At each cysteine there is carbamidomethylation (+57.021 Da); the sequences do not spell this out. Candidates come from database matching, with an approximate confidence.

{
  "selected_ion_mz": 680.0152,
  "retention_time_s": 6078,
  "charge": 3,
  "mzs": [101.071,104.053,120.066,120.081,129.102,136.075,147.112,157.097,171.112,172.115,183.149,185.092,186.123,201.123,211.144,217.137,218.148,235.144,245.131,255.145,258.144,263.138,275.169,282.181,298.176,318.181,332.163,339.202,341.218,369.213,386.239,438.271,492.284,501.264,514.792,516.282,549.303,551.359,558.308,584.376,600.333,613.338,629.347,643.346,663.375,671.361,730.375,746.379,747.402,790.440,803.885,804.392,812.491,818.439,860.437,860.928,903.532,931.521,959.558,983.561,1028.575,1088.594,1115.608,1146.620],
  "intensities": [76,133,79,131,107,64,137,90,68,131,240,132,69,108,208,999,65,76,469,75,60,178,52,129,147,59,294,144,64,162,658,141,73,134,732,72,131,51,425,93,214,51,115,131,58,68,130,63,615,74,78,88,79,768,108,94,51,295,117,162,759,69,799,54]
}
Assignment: no reliable match
Measured neutral mass: 2037.024 Da
Part of the spectrum fits: MISPLAFVDPAAK, 2+, precursor 680.37. Ions: y1 = 147.11 | y2 = 218.15 | b2 = 245.13 | b3 = 332.16 | y4 = 386.24 | y5 = 501.26 | y6 = 600.33 | b6 = 613.34 | y7 = 747.40 | y8 = 818.44 | y9 = 931.52 | y10 = 1028.58 | y11 = 1115.61

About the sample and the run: Cleavage enzyme: trypsin. How were the spectra acquired? On Orbitrap Exploris 480, using HCD.